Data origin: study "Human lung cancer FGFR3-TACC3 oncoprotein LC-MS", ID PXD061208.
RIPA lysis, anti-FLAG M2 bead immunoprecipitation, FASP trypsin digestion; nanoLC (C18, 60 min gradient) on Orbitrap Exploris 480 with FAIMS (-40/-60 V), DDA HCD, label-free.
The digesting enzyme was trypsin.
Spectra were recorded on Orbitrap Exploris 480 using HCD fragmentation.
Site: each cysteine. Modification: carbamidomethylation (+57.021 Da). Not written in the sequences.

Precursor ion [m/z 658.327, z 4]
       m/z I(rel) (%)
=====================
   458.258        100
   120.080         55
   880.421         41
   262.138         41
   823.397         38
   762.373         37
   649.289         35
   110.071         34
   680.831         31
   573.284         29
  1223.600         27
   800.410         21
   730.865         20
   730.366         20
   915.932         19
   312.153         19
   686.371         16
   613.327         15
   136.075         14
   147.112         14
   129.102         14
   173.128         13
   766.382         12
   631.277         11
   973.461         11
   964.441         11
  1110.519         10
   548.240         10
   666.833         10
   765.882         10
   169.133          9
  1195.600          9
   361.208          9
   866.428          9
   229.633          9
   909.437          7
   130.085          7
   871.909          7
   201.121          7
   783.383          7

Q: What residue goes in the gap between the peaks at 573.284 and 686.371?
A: Observed 113.087, residue mass 113.084, matched to leucine or isoleucine (L/I).

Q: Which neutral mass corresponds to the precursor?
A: 2629.279 Da. Working: subtract the proton mass 1.00728 from the m/z, then multiply by 4.

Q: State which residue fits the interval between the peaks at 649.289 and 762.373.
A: For a gap of 113.084, the match is leucine or isoleucine (L/I), with residue mass 113.084.

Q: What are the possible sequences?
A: DRFETIFSNLHVADNANLDPVDK, fairly high

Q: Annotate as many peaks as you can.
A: 458.26: y4, 120.08: imm(F), 880.42: b15^2, 262.14: y2, 823.40: b14^2, 762.37: b6, 649.29: b5, 110.07: imm(H), 680.83: b11^2, 573.28: y5, 1223.60: b10, 800.41: y7, 730.87: b12^2 isotope, 730.37: b12^2, 915.93: b16^2, 312.15: internal-DPV, 686.37: y6, 147.11: y1, 129.10: y1-H2O, 766.38: b13^2 isotope, 631.28: b5-H2O, 964.44: b17-NH3^2, 1110.52: b9, 548.24: b4, 765.88: b13^2, 1195.60: a10, 361.21: y3, 229.63: y4^2, 909.44: b7, 130.09: y1-NH3, 871.91: b15-NH3^2, 783.38: y7-NH3

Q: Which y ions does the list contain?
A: y1, y2, y3, y4, y5, y6 and y7.